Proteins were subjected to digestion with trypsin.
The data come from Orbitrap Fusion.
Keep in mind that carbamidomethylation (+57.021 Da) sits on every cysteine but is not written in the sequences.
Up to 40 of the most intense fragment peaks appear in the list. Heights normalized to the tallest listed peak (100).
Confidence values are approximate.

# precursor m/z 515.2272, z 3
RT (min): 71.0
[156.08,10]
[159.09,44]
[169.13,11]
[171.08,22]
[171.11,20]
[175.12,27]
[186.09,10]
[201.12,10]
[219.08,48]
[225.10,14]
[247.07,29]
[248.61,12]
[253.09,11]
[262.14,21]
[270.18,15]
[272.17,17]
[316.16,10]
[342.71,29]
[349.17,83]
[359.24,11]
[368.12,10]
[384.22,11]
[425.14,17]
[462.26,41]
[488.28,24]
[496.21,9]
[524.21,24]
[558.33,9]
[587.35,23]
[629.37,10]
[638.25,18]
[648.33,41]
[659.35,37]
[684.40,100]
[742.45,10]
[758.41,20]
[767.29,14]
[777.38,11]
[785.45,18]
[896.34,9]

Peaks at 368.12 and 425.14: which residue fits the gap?
The gap comes to 57.02. The residue that fits is glycine (G), residue mass 57.02.

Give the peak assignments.
159.09 is immonium W, 201.12 is internal IS, 225.10 is a2, 253.09 is b2, 262.14 is y2, 316.16 is y5-17(2+), 349.17 is y3, 368.12 is b3, 425.14 is b4, 462.26 is y4, 496.21 is a5, 524.21 is b5, 638.25 is b6, 648.33 is y5, 767.29 is b7, 777.38 is y6, 896.34 is b8

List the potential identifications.
N[Deamidated]HDGVNEEWISDK
Probability correct: 98%

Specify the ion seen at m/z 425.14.
The identity of the m/z 425.14 peak is b4: the first 4 residues (NHDG), charge 1+.